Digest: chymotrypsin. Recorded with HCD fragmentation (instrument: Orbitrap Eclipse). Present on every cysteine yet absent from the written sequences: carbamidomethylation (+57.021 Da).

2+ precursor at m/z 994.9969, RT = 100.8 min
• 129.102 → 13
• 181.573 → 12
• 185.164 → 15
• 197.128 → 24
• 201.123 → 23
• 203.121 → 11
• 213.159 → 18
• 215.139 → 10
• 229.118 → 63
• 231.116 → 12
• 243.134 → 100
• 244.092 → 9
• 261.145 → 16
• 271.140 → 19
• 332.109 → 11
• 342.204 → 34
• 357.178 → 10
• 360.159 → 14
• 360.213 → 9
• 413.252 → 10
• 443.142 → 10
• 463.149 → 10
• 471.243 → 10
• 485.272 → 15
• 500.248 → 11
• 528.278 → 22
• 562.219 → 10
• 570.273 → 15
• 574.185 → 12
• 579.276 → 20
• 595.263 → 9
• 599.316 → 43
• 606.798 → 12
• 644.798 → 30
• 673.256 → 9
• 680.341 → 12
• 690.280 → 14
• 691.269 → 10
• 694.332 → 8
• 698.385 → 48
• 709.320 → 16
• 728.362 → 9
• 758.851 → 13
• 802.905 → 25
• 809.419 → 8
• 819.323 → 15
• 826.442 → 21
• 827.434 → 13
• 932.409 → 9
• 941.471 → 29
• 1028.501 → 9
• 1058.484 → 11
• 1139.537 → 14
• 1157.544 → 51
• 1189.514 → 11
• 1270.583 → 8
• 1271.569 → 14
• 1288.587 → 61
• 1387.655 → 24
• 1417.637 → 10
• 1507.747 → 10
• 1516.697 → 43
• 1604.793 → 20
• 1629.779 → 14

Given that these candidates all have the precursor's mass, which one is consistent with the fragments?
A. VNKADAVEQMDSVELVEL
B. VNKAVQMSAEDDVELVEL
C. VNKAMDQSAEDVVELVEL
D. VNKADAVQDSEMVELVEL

Option D.

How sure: high, 99%
Identified fragments: 185.164 int(LV-CO); 201.123 int(VE-CO); 203.121 int(MV-CO); 213.159 int(LV); 229.118 int(VE); 231.116 int(MV); 243.134 y(2)-H2O+; 244.092 int(QD); 261.145 y(2)+; 332.109 int(DSE); 342.204 y(3)-H2O+; 357.178 int(ADAV); 360.159 int(EMV); 360.213 y(3)+; 413.252 b(4)+; 463.149 int(DSEM); 471.243 b(9)++; 528.278 b(5)+; 570.273 b(11)-H2O++; 579.276 b(11)++; 599.316 b(6)+; 644.798 b(12)++; 694.332 b(13)++; 698.385 b(7)+; 758.851 b(14)++; 809.419 b(8)-NH3+; 826.442 b(8)+; 941.471 b(9)+; 1028.501 b(10)+; 1139.537 b(11)-H2O+; 1157.544 b(11)+; 1270.583 b(12)-H2O+; 1271.569 b(12)-NH3+; 1288.587 b(12)+; 1387.655 b(13)+; 1516.697 b(14)+; 1629.779 b(15)+